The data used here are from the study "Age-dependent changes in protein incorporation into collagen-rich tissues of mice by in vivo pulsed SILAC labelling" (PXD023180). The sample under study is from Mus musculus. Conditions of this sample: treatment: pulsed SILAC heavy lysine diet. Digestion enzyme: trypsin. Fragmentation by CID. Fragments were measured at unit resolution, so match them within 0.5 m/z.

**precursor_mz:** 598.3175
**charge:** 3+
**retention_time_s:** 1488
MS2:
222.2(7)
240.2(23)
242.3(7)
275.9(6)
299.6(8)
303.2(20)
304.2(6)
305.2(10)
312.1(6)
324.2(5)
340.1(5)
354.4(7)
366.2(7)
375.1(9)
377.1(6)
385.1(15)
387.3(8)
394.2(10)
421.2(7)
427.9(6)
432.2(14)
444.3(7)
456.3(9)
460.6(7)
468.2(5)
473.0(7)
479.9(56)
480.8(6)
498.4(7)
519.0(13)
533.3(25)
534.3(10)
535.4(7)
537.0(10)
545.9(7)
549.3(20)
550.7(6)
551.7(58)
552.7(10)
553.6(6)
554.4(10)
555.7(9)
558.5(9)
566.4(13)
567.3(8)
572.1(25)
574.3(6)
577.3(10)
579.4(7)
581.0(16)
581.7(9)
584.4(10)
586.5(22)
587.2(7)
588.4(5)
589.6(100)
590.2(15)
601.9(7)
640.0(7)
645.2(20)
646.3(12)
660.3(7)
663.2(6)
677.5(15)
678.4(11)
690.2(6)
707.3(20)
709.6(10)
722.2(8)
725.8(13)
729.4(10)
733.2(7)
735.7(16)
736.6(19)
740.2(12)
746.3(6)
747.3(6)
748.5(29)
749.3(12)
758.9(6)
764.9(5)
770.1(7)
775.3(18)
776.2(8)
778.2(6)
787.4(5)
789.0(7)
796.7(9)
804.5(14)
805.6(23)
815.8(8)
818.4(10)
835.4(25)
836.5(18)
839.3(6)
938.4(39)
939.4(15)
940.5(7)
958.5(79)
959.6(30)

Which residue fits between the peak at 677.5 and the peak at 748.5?
Difference 71.0, in line with alanine (A) (residue mass 71.0).

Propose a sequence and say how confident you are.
{"GQHAAEIQPLAQSHATK[Label:13C(6)]": 0.99}

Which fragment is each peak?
{"b4-NH3": 377.1, "b4": 394.2, "y4-H2O": 444.3, "y9 2+": 479.9, "y5": 549.3, "y6-NH3": 660.3, "y6": 677.5, "b7": 707.3, "y7": 748.5, "y7 isotope": 749.3, "y15 2+": 804.5, "b8": 835.4, "y9": 958.5, "y9 isotope": 959.6}

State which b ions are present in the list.
b4, b7 and b8.

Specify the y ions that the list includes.
y5, y6, y7, y9 and y15.